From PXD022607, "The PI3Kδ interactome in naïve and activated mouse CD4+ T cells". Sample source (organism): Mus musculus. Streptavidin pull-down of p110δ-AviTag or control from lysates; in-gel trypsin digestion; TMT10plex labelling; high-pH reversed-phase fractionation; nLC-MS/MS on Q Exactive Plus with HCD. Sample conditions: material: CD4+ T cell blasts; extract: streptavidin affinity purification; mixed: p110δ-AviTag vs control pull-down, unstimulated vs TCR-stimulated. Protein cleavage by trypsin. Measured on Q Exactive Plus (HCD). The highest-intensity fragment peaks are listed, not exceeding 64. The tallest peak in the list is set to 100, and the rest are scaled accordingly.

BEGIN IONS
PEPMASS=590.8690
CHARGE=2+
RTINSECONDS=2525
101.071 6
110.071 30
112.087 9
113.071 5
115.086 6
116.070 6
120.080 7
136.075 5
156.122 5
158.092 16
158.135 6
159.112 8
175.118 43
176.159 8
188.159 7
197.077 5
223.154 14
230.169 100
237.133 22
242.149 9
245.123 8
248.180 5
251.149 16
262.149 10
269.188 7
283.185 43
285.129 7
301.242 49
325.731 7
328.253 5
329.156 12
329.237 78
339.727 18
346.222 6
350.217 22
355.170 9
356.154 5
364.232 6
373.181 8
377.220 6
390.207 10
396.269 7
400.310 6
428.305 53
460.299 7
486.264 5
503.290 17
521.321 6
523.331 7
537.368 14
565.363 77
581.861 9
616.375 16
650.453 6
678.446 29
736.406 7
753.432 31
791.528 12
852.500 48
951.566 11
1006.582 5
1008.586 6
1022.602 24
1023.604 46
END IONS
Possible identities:
  [TMT6plex]-VVHIIQSR [99%]
Modifications: a TMT 6/10/11-plex tag on the N-terminus
Formula: C50[13C]4H94N15[15N]O13
Calculated monoisotopic mass: 1179.7291 Da
Cleavages seen: 7 of 7
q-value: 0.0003
Measured neutral mass: 1179.723 Da
Peak annotations:
175.118 → y1
262.149 → y2
390.207 → y3
503.290 → y4
616.375 → y5
753.432 → y6
377.220 → y6^2+
852.500 → y7
329.237 → b1
428.305 → b2
565.363 → b3
678.446 → b4
339.727 → b4^2+
791.528 → b5
396.269 → b5^2+
460.299 → b6^2+
158.092 → y1-17
245.123 → y2-17
373.181 → y3-17
486.264 → y4-17
736.406 → y6-17
301.242 → a1
400.310 → a2
537.368 → a3
650.453 → a4
581.861 → parent-18^2+
223.154 → int. HI-28
237.133 → int. VH
242.149 → int. IQ
251.149 → int. HI
350.217 → int. VHI
364.232 → int. HII
101.071 → immonium Q
110.071 → immonium H
112.087 → immonium R-17
230.169 → whole tag